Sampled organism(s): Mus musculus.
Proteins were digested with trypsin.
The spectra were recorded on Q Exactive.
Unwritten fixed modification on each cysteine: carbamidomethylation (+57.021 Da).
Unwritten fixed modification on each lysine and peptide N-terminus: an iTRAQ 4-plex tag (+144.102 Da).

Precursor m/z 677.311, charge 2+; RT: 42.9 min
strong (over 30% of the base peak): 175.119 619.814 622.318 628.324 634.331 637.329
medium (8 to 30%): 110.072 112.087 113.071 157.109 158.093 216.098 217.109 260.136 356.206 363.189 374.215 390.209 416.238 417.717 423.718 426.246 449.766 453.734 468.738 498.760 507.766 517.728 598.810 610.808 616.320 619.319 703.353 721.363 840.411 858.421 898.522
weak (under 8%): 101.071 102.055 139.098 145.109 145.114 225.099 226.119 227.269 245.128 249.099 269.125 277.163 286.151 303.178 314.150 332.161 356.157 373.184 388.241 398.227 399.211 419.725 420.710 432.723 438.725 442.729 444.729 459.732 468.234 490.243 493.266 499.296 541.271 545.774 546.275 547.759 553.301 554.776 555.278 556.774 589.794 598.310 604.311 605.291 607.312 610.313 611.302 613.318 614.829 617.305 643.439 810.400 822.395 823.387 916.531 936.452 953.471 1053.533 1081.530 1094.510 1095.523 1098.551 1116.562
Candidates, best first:
* DRHS(+79.97)PFSQR: confident, 99%
PTMs: phosphorylation on S4 | Formula: C51[13C]3H85N19[15N]O19P | Theoretical neutral mass: 1352.6108 Da | Matched intensity: 53% | Species: Mus musculus | Precursor neutral mass: 1352.607 Da | Order taken from the database: P5-F6
Explained peaks:
m/z 101.071: Imm-Q
m/z 110.072: Imm-H
m/z 112.087: Imm-R-NH3
m/z 145.109: whole tag
m/z 157.109: y1-H2O+
m/z 158.093: y1-NH3+
m/z 175.119: y1+
m/z 216.098: internal SQ
m/z 245.128: internal PF
m/z 260.136: b1+
m/z 286.151: y2-NH3+
m/z 303.178: y2+
m/z 314.150: internal PFS-H2O
m/z 332.161: internal PFS
m/z 373.184: y3-NH3+
m/z 388.241: a2+
m/z 390.209: y3+
m/z 398.227: b2-H2O+
m/z 399.211: b2-NH3+
m/z 416.238: b2+
m/z 420.710: y7-H3PO4++
m/z 498.760: y8-H3PO4++
m/z 541.271: b8-H3PO4++
m/z 553.301: b3+
m/z 616.320: y5-H2O+
m/z 617.305: y5-NH3+
m/z 622.318: b4-H3PO4+
m/z 628.324: prec-H3PO4++
m/z 634.331: y5+
m/z 703.353: y6-H3PO4+
m/z 840.411: y7-H3PO4+
m/z 953.471: b7-H3PO4+
m/z 1081.530: b8-H3PO4+